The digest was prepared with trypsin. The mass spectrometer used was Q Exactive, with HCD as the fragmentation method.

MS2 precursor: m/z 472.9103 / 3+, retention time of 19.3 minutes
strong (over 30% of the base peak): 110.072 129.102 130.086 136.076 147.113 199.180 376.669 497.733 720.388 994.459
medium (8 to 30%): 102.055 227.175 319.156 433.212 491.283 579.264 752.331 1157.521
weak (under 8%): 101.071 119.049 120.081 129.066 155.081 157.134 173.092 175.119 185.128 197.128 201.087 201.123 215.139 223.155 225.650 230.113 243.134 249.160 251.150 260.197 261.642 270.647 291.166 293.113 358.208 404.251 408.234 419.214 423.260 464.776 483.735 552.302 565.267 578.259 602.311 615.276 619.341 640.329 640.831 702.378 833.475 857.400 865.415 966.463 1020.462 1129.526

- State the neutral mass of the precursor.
  1415.709 Da; that is (m/z − 1.00728) times 3.

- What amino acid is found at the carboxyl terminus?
  Lysine, K.

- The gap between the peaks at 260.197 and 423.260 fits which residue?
  Gap of 163.063 observed, consistent with residue mass 163.063 for tyrosine (Y).

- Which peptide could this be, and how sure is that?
  HLRDDDIEYIK
ID confidence: 99%

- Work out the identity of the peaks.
  147.113 -> y1, 260.197 -> y2, 423.260 -> y3, 552.302 -> y4, 640.329 -> y10++, 251.150 -> b2, 261.642 -> b4++, 319.156 -> b5++, 752.331 -> b6, 376.669 -> b6++, 865.415 -> b7, 433.212 -> b7++, 994.459 -> b8, 497.733 -> b8++, 1157.521 -> b9, 579.264 -> b9++, 129.102 -> y1-H2O, 130.086 -> y1-NH3, 223.155 -> a2, 966.463 -> a8, 1129.526 -> a9, 215.139 -> int IE-CO, 243.134 -> int IE, 293.113 -> int EY, 102.055 -> imm(E), 110.072 -> imm(H), 136.076 -> imm(Y), 640.831 -> y10++ isotope
Further peaks fit a co-eluting peptide: LITQSLGSK (2+, m/z 473.78): 227.175 -> b2, 291.166 -> y3, 404.251 -> y4, 491.283 -> y5, 619.341 -> y6, 720.388 -> y7, 833.475 -> y8